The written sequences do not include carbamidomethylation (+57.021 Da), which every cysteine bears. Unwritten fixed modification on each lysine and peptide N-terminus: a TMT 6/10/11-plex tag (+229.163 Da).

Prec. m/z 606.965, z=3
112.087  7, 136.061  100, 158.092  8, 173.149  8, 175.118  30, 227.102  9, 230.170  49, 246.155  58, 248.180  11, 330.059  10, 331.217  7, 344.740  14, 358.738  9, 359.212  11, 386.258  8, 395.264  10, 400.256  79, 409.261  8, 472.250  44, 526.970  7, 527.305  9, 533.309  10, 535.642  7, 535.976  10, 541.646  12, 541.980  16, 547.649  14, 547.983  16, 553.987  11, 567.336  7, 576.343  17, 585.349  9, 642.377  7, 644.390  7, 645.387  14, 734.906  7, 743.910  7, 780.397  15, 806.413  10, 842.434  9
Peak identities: 175.12 y1 +R, 246.16 y2 +A, 472.25 y4 +PE, 359.21 b1 +E, 358.74 b2²⁺ +K, 158.09 y1-NH3, 400.26 b3-H3PO4²⁺, 331.22 a1, 112.09 imm. R-NH3, 230.17 tag ion
Shortlist:
1. EKT(ph)PATT(ph)PEAR (confidence 75%)
2. EKT(ph)PAT(ph)TPEAR (confidence 15%)
3. EKTPAT(ph)T(ph)PEAR (confidence 5%)
Source protein: THO complex subunit 2 (THOC2, Q8NI27)
Position in protein: 1283-1293
Neutral mass: 1817.873 Da

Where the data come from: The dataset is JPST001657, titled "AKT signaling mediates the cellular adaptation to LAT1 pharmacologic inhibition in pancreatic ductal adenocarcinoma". In terms of species, the sample is from Homo sapiens. Protease for the digest: trypsin. Measured on Q Exactive.